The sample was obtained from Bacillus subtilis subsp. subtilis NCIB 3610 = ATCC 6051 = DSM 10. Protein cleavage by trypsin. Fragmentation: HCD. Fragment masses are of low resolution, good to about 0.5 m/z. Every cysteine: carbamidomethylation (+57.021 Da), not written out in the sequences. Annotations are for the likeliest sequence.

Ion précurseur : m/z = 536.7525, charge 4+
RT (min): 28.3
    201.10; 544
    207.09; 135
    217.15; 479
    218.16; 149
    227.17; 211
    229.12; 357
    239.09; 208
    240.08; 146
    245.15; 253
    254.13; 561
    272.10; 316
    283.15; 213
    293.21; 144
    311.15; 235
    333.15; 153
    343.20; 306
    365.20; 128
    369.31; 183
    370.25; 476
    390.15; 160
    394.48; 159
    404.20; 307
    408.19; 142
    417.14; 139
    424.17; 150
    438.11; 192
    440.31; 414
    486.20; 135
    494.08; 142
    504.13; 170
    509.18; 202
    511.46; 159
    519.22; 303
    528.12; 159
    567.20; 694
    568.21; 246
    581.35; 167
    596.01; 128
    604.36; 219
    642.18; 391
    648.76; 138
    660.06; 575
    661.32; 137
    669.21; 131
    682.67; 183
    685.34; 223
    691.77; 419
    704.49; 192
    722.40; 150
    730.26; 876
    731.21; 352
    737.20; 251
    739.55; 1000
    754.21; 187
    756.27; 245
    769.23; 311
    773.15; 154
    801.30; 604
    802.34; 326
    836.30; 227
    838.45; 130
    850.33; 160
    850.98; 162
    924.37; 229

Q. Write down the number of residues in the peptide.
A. The peptide has 17 residues.

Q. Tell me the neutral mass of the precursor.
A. Mass (neutral) 2142.981 Da, computed as (m/z − 1.00728) × 4.

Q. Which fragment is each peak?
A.
201.10 → b2
293.21 → y4++
438.11 → y3
604.36 → y9++
669.21 → y10++
691.77 → y16+++
722.40 → y5
737.20 → b6
769.23 → y12++
850.33 → y6 or y13++

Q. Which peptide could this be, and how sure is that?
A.
#1 AEPFYEAEGYHQHFYKK [99%]

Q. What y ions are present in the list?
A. y3, y4, y5, y9, y10, y12 and y16.

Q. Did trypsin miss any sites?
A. Total missed: 1 (after K16).

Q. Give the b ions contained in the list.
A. b2 and b6.